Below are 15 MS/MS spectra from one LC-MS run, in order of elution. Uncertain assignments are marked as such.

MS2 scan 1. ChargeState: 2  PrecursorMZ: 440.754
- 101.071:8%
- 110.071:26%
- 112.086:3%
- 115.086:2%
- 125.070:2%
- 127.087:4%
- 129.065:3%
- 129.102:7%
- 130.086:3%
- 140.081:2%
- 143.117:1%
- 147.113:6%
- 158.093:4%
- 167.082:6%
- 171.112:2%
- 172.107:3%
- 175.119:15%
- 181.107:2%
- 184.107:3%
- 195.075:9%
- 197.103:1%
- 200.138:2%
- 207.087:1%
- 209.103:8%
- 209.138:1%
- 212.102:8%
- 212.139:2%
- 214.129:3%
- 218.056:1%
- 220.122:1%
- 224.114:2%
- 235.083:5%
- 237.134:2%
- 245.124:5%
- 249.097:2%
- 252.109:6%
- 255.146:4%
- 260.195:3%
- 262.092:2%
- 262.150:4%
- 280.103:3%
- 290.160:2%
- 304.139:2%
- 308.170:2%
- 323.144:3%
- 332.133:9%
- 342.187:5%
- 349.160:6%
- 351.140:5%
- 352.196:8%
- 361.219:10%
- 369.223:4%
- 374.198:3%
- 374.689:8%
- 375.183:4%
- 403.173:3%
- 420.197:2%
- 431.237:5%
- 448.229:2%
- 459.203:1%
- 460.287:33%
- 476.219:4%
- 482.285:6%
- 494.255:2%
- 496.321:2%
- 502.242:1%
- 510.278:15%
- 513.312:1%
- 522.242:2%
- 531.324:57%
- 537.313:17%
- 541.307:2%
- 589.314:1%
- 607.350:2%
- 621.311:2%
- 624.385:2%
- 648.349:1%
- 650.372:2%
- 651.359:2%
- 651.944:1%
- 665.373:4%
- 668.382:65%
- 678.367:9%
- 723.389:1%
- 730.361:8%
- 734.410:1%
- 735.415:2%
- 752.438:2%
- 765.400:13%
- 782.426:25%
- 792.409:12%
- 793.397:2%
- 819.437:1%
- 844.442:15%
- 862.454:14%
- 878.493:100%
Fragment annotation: 147.113: y1, 260.195: y2, 496.321: y4, 624.385: y5, 752.438: y6, 129.065: b2, 522.242: b5, 621.311: b6, 129.102: y1-H2O, 130.086: y1-NH3, 607.350: y5-NH3, 735.415: y6-NH3, 101.071: a2, 110.071: imm(H)
Best hit: GAQQHVLK
Probability: 0.90
Molecular formula: C38H65N13O11; Share of listed intensity explained: 10%; Neutral mass: 879.493 Da; Stretches of unproven order: G1-A2

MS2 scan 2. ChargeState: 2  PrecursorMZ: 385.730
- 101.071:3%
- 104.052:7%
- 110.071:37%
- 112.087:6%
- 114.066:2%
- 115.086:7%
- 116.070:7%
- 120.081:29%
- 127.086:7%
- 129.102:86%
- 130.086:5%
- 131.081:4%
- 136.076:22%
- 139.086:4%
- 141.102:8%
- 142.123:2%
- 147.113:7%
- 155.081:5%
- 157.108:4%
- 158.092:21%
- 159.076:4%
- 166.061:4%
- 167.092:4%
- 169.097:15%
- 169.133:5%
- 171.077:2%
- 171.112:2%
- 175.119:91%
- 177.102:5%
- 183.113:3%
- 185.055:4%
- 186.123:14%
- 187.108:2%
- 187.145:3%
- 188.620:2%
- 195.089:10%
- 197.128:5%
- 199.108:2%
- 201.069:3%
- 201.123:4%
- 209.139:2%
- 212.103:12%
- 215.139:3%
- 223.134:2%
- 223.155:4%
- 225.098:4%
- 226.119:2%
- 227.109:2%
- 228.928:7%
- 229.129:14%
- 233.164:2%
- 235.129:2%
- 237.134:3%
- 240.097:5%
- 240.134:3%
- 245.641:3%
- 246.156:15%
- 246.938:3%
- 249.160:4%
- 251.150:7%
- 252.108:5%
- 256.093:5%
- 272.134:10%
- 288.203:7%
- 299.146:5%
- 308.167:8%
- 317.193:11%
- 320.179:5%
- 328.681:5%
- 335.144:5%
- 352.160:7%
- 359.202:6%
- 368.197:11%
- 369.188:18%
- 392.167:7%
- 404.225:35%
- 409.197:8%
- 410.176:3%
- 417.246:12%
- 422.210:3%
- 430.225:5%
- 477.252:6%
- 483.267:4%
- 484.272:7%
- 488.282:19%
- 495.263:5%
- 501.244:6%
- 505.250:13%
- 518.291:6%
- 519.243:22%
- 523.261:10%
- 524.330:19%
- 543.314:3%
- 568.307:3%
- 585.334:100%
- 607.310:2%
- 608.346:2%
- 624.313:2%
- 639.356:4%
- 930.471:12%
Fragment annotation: none made
Best hit: no peptide assigned
Neutral mass: 769.445 Da

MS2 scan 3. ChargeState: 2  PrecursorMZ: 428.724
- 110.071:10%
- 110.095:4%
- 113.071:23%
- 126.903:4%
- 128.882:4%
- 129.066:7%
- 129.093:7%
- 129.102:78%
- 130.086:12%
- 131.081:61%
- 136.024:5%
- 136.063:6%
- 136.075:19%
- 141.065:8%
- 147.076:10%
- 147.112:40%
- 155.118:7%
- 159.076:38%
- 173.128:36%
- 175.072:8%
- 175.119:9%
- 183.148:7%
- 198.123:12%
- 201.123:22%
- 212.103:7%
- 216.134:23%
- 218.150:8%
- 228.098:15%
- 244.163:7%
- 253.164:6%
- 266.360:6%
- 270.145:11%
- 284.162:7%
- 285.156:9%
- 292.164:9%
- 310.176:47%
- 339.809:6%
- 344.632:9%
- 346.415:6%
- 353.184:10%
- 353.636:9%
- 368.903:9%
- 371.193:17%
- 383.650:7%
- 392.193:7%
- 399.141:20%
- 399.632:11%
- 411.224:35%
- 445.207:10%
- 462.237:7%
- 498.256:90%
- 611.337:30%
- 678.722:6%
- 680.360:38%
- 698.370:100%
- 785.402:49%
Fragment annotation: 147.112: y1, 310.176: y2, 411.224: y3, 498.256: y4, 611.337: y5, 698.370: y6, 785.402: y7, 159.076: b2, 129.102: y1-H2O, 130.086: y1-NH3, 292.164: y2-H2O, 680.360: y6-H2O, 141.065: b2-H2O, 228.098: b3-H2O, 131.081: a2, 147.076: int(SS-CO), 173.128: int(SL-CO), 175.072: int(SS), 201.123: int(SL), 136.075: imm(Y)
Best hit: ASSLSTYK
Probability: 0.99
Molecular formula: C37H61N9O14; Share of listed intensity explained: 70%; Neutral mass: 855.433 Da; Stretches of unproven order: none

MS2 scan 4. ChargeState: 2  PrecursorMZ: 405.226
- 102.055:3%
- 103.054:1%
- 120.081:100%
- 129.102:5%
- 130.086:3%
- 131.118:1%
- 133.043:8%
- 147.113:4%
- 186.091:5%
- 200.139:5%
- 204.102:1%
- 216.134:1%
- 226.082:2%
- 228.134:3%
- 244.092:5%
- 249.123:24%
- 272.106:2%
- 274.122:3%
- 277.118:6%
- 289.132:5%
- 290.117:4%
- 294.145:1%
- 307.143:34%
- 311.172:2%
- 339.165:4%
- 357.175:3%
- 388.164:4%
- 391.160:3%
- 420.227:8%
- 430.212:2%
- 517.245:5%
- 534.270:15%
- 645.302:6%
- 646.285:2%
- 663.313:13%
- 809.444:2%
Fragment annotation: none made
Best hit: not identified
Neutral mass: 808.437 Da

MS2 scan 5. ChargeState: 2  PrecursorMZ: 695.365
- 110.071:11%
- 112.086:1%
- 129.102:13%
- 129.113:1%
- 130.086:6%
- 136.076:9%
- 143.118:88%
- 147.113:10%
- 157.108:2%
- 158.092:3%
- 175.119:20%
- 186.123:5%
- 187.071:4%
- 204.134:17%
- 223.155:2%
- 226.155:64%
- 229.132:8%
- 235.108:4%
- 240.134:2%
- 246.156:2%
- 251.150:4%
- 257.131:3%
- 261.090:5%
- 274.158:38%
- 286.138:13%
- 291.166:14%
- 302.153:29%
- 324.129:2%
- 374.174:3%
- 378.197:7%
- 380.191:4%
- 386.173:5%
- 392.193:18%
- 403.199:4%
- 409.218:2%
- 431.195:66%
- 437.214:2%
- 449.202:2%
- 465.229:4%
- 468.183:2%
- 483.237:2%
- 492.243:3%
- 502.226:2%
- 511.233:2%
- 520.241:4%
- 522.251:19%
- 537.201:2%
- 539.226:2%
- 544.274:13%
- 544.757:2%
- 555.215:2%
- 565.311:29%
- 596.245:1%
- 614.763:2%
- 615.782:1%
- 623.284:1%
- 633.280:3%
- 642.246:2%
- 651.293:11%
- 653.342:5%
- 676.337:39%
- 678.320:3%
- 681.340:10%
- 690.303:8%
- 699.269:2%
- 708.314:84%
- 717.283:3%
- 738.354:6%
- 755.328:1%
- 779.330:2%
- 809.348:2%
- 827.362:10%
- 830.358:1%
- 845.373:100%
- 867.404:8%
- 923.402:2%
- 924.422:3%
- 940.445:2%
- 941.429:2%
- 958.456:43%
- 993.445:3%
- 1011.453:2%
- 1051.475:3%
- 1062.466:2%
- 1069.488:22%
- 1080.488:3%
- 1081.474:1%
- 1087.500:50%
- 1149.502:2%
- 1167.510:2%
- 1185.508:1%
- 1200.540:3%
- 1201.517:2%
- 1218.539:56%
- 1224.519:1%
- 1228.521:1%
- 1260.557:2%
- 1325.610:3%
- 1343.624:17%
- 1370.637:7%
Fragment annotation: none made
Best hit: no reliable match
Neutral mass: 1388.715 Da

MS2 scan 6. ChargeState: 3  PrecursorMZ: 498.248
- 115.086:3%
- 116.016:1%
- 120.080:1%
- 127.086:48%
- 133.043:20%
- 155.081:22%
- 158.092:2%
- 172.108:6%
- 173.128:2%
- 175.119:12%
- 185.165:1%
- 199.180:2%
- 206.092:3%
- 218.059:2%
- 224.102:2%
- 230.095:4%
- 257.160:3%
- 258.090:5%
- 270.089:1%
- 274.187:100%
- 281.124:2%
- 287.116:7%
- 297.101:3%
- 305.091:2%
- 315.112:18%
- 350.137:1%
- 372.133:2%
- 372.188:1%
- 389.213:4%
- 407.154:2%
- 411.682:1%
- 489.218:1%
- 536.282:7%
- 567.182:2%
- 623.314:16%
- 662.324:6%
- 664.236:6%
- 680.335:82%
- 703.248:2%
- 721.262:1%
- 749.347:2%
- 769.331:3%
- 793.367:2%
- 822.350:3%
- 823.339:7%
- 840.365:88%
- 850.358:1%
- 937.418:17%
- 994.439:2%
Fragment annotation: none made
Best hit: no reliable match
Neutral mass: 1491.722 Da
Seems to contain ions of: GPC[Carbamidomethyl]GSFDVR (2+), giving 155.081: b2, 175.119: y1, 274.187: y2, 315.112: b3, 372.133: b4, 389.213: y3, 536.282: y4, 623.314: y5, 680.335: y6, 721.262: b7, 840.365: y7, 937.418: y8

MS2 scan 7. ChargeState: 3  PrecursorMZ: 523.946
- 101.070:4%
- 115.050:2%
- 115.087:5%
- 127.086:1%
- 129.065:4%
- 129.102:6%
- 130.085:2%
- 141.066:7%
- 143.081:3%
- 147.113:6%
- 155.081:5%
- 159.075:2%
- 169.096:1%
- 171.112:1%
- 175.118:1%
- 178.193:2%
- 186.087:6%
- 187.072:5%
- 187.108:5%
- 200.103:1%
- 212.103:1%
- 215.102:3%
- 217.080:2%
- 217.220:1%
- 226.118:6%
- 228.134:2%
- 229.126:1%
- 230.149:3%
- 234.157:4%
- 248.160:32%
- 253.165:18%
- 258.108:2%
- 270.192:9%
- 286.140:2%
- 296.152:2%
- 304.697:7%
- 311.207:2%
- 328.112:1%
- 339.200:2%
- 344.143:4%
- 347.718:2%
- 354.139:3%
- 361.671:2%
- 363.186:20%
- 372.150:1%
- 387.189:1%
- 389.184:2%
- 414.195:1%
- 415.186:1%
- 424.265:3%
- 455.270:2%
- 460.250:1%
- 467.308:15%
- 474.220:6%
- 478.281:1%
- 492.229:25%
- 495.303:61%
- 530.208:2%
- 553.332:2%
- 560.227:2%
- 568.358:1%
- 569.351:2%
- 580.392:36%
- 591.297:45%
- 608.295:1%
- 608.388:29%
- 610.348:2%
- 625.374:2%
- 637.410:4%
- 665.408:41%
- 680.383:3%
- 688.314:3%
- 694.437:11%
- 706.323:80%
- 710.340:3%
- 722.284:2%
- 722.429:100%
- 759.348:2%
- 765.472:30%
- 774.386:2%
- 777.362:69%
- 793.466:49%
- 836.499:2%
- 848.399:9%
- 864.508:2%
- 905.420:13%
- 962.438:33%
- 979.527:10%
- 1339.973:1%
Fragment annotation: 147.113: y1, 248.160: y2, 363.186: y3, 492.229: y4, 591.297: y5, 296.152: y5^2+, 706.323: y6, 777.362: y7, 389.184: y7^2+, 848.399: y8, 905.420: y9, 962.438: y10, 270.192: b2, 424.265: b4, 495.303: b5, 608.388: b6, 304.697: b6^2+, 665.408: b7, 722.429: b8, 793.466: b9, 864.508: b10, 979.527: b11, 129.102: y1-H2O, 130.085: y1-NH3, 230.149: y2-H2O, 474.220: y4-H2O, 688.314: y6-H2O, 759.348: y7-H2O, 253.165: b2-NH3, 127.086: b2-NH3^2+, 175.118: b3-H2O^2+, 478.281: b5-NH3, 467.308: a5, 580.392: a6, 637.410: a7, 694.437: a8, 765.472: a9, 101.070: int(GA-CO), 115.050: int(GG), 115.087: int(AA-CO), 129.065: int(GA), 143.081: int(AA), 155.081: int(PG), 159.075: int(AD-CO), 171.112: int(LG), 186.087: int(GGA), 187.072: int(AD), 187.108: int(DV-CO), 200.103: int(GAA), 215.102: int(DV), 217.080: int(DT), 226.118: int(PGA), 228.134: int(LGG), 258.108: int(AAD), 286.140: int(ADV), 339.200: int(PGAL), 344.143: int(DVE)
Best hit: LRPGALGGAADVEDTK
Probability: 0.99
Molecular formula: C66H112N20O24; Share of listed intensity explained: 93%; Neutral mass: 1568.816 Da; Stretches of unproven order: L1-R2, P3-G4

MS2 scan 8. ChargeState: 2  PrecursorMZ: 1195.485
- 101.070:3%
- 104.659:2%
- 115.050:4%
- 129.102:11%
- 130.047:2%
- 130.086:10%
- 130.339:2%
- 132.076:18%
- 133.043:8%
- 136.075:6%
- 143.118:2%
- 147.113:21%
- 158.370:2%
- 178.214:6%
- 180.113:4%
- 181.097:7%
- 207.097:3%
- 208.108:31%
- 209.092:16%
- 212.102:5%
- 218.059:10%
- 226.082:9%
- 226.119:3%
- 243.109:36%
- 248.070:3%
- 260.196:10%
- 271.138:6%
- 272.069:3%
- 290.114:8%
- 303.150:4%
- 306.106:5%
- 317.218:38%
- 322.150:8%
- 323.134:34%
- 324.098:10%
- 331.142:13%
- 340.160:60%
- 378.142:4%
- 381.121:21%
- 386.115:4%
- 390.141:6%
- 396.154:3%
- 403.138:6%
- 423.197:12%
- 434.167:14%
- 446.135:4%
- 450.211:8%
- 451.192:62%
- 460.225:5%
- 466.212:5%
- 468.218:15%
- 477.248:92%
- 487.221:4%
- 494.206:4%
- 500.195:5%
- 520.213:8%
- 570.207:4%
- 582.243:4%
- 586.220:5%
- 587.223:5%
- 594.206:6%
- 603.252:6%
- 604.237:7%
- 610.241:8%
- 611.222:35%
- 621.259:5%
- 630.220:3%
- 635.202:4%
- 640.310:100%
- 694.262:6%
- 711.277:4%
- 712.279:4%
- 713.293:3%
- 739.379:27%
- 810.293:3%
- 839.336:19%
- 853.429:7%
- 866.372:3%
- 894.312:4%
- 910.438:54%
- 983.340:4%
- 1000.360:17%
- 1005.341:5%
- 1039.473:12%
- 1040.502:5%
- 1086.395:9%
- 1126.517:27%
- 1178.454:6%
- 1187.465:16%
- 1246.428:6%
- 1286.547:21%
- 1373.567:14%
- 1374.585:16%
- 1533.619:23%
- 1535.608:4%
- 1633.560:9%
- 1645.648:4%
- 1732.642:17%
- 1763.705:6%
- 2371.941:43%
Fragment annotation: 147.113: y1, 260.196: y2, 317.218: y3, 477.248: y4, 640.310: y5, 739.379: y6, 853.429: y7, 910.438: y8, 1126.517: y10, 1286.547: y11, 1373.567: y12, 1533.619: y13, 226.119: b2, 340.160: b3, 468.218: b4, 129.102: y1-H2O, 130.086: y1-NH3, 460.225: y4-NH3, 208.108: b2-H2O, 209.092: b2-NH3, 322.150: b3-H2O, 323.134: b3-NH3, 450.211: b4-H2O, 451.192: b4-NH3, 610.241: b5-H2O, 611.222: b5-NH3, 839.336: b7-H2O, 1000.360: b8-NH3, 1086.395: b9-H2O, 1246.428: b10-H2O, 1633.560: b14-H2O, 1732.642: b15-H2O, 101.070: a1, 212.102: int(PN), 218.059: int(C[Carbamidomethyl]G), 243.109: int(NQ), 248.070: int(C[Carbamidomethyl]S), 271.138: int(GNV), 324.098: int(YC[Carbamidomethyl]), 331.142: int(C[Carbamidomethyl]GL), 381.121: int(YC[Carbamidomethyl]G), 390.141: int(QC[Carbamidomethyl]T), 403.138: int(NQC[Carbamidomethyl]), 494.206: int(YC[Carbamidomethyl]GL), 500.195: int(PNQC[Carbamidomethyl]), 133.043: imm(C(cam)), 136.075: imm(Y)
Best hit: QPNQC[Carbamidomethyl]TQC[Carbamidomethyl]SC[Carbamidomethyl]SEGNVYC[Carbamidomethyl]GLK
Probability: 0.99
Molecular formula: C93H148N30O36S4; Share of listed intensity explained: 74%; Neutral mass: 2388.955 Da; Stretches of unproven order: Q1-P2, C5-Q7, S11-E12

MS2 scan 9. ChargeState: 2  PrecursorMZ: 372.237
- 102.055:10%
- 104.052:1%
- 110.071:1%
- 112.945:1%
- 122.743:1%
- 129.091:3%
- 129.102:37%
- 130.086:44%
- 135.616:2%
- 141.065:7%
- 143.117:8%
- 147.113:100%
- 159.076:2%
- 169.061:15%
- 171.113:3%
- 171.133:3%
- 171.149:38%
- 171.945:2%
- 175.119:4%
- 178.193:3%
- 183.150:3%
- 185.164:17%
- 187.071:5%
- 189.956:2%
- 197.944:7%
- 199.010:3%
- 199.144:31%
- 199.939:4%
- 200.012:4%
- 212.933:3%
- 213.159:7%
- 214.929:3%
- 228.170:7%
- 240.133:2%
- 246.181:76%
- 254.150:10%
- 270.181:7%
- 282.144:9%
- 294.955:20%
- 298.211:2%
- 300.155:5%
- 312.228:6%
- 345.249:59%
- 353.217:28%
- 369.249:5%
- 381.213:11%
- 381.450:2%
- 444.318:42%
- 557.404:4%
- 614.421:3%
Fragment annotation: 147.113: y1, 246.181: y2, 345.249: y3, 444.318: y4, 557.404: y5, 614.421: y6, 187.071: b2, 300.155: b3, 129.102: y1-H2O, 130.086: y1-NH3, 228.170: y2-H2O, 169.061: b2-H2O, 282.144: b3-H2O, 381.213: b4-H2O, 102.055: a1, 159.076: a2, 143.117: int(GL-CO), 171.113: int(GL), 171.149: int(VV-CO), 185.164: int(LV-CO), 199.144: int(VV), 213.159: int(LV), 270.181: int(GLV), 298.211: int(VVV), 312.228: int(LVV), 369.249: int(GLVV)
Best hit: EGLVVVK
Probability: 0.99
Molecular formula: C34H62N8O10; Share of listed intensity explained: 82%; Neutral mass: 742.459 Da; Stretches of unproven order: none

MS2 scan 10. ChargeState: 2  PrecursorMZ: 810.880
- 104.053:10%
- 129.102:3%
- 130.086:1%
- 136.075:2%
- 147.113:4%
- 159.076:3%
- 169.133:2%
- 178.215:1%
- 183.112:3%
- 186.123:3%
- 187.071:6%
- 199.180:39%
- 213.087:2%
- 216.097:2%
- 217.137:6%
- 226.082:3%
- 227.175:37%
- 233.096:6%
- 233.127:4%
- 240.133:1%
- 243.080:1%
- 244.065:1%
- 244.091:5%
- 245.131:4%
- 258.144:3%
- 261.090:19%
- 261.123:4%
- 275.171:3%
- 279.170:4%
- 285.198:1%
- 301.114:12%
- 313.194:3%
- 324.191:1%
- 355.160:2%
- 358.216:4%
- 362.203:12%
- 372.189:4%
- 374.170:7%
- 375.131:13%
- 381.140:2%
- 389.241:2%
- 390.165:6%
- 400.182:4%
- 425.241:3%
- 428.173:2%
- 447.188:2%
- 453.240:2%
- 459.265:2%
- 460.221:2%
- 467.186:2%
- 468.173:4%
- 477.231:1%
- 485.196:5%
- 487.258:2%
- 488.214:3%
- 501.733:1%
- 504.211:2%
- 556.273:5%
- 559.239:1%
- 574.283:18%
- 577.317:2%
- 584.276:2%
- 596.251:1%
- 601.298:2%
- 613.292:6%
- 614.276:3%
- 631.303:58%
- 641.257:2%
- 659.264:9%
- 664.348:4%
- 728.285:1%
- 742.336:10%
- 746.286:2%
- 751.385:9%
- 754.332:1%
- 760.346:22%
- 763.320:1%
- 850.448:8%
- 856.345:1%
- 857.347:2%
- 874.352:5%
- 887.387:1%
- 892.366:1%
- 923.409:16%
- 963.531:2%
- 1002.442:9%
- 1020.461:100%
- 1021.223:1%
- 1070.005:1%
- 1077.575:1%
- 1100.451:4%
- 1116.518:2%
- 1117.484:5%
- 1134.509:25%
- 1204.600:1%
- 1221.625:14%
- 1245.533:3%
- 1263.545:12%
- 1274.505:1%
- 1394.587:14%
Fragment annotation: 147.113: y1, 275.171: y2, 362.203: y3, 477.231: y4, 574.283: y5, 631.303: y6, 760.346: y7, 923.409: y8, 1020.461: y9, 1134.509: y10, 1263.545: y11, 1394.587: y12, 754.332: y13^2+, 227.175: b2, 358.216: b3, 487.258: b4, 601.298: b5, 129.102: y1-H2O, 130.086: y1-NH3, 258.144: y2-NH3, 556.273: y5-H2O, 613.292: y6-H2O, 614.276: y6-NH3, 742.336: y7-H2O, 501.733: y9-H2O^2+, 1117.484: y10-NH3, 559.239: y10-NH3^2+, 1245.533: y11-H2O, 584.276: b5-NH3, 199.180: a2, 459.265: a4, 159.076: int(EG-CO), 187.071: int(EG), 213.087: int(PD), 216.097: int(SQ), 217.137: int(LM-CO), 226.082: int(EN-H2O), 233.096: int(ME-CO), 233.127: int(PY-CO), 243.080: int(ME-H2O), 244.091: int(EN), 245.131: int(LM), 261.090: int(ME), 261.123: int(PY), 375.131: int(MEN), 390.165: int(PYE), 428.173: int(PDSQ), 447.188: int(PYEG), 488.214: int(LMEN), 504.211: int(ENPY), 659.264: int(PYEGPD), 104.053: imm(M), 136.075: imm(Y)
Best hit: LLMENPYEGPDSQK
Probability: 0.99
Molecular formula: C70H109N17O25S; Share of listed intensity explained: 78%; Neutral mass: 1619.745 Da; Stretches of unproven order: none

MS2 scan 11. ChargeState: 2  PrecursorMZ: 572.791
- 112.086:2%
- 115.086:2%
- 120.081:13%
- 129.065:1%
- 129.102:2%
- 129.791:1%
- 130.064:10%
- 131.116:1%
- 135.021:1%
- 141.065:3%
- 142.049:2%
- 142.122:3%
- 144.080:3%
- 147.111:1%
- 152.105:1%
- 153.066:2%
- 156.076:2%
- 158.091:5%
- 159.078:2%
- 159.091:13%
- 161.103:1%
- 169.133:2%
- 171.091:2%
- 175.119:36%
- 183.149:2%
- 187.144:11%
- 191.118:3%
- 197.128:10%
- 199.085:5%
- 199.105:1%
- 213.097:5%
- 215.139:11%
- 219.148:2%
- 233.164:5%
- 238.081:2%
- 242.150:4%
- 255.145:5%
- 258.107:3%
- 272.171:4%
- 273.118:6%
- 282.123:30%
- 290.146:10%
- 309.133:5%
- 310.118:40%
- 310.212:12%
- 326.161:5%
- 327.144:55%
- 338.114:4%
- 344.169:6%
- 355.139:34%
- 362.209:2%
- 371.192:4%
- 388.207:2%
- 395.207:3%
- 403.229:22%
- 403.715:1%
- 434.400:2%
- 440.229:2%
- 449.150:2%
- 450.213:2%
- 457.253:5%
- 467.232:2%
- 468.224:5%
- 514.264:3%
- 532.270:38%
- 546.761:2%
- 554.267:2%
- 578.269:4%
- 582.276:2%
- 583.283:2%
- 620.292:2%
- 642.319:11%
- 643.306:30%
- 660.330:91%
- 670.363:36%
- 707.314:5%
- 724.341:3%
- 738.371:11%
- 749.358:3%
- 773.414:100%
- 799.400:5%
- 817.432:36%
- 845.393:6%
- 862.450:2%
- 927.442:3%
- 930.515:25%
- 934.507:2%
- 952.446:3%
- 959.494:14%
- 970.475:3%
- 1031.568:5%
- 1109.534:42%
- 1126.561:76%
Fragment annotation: none made
Best hit: not identified
Neutral mass: 1143.567 Da

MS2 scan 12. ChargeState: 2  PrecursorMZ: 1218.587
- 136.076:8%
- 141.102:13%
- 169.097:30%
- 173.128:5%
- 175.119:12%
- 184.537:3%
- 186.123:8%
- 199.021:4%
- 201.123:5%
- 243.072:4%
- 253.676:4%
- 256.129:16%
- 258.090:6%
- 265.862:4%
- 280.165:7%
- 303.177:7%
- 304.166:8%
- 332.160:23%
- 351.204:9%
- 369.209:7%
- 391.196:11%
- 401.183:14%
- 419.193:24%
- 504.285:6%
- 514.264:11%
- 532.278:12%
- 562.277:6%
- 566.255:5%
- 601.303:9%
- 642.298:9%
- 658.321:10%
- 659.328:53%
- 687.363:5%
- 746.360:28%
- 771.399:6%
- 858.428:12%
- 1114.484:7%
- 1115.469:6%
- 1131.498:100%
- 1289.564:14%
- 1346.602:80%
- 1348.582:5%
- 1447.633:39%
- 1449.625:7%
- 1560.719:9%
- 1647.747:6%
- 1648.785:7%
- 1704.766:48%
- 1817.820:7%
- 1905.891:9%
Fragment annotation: 175.119: y1, 303.177: y2, 562.277: y4, 659.328: y5, 746.360: y6, 1131.498: y9, 1289.564: y11, 1346.602: y12, 1447.633: y13, 1560.719: y14, 1647.747: y15, 1704.766: y16, 201.123: b2, 369.209: b4, 532.278: b5, 642.298: y5-NH3, 1114.484: y9-NH3, 280.165: b3-H2O, 351.204: b4-H2O, 514.264: b5-H2O, 601.303: b6-H2O, 771.399: b8-H2O, 858.428: b9-H2O, 173.128: a2, 141.102: int(PA-CO), 169.097: int(PA), 256.129: int(SPA), 258.090: int(PC[Carbamidomethyl]), 332.160: int(PAY), 419.193: int(SPAY), 136.076: imm(Y)
Best hit: LSPAYSLGSLTGASPC[Carbamidomethyl]QSPC[Carbamidomethyl]VQR
Probability: 0.99
Molecular formula: C102H166N30O35S2; Share of listed intensity explained: 83%; Neutral mass: 2435.159 Da; Stretches of unproven order: L1-S2, P3-A4, S6-L7, A13-S14, P15-Q17, C20-V21

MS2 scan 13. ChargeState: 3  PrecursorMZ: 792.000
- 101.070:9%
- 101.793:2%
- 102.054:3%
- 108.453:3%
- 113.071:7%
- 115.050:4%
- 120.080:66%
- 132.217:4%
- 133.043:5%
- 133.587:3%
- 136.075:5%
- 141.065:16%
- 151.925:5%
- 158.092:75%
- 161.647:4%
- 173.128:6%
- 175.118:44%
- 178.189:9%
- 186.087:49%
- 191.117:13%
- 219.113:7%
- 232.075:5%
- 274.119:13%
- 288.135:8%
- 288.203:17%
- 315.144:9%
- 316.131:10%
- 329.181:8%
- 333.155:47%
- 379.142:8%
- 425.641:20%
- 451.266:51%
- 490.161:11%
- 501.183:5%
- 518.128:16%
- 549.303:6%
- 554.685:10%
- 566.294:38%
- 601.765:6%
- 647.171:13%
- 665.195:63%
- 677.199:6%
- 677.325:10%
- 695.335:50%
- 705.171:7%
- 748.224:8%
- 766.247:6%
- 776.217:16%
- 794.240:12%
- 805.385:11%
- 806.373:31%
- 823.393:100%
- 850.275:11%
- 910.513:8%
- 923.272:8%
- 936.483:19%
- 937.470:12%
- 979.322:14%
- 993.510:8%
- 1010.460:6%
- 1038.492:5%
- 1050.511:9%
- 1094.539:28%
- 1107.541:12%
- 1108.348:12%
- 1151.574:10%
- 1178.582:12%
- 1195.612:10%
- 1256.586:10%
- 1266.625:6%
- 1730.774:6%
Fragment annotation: none made
Best hit: no confident match
Neutral mass: 2372.978 Da

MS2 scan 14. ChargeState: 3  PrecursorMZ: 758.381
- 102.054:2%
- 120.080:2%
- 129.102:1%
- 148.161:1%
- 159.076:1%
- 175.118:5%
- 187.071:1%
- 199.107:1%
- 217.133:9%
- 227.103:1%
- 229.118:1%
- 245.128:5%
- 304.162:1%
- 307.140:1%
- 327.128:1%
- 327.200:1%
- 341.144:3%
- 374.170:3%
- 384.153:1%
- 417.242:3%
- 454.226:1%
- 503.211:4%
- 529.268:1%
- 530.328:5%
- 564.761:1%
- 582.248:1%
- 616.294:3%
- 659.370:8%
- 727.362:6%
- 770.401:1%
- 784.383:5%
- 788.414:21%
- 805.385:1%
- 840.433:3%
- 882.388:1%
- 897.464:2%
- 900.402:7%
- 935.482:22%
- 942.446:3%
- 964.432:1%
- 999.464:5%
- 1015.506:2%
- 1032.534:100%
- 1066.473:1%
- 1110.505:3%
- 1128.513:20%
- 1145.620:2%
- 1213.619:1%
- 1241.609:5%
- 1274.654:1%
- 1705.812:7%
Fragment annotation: none made
Best hit: not identified
Neutral mass: 2272.121 Da

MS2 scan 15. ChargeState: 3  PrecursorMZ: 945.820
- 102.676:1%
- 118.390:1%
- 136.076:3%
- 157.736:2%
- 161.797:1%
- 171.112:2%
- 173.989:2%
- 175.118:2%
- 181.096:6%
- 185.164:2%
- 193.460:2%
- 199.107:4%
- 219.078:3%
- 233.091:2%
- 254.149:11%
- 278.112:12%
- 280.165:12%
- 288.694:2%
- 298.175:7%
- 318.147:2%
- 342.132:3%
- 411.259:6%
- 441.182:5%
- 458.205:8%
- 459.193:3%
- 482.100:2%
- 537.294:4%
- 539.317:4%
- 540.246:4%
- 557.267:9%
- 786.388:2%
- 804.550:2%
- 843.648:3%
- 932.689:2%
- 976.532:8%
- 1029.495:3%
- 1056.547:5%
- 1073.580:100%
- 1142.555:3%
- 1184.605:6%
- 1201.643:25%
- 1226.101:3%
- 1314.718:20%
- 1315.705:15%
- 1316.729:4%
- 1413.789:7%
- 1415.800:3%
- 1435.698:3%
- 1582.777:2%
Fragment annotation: none made
Best hit: no peptide assigned
Neutral mass: 2834.438 Da

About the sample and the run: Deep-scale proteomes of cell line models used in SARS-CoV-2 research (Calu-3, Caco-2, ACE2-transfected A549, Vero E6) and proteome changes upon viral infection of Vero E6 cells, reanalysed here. Proteolytic enzyme: trypsin. The data come from Orbitrap Fusion Lumos.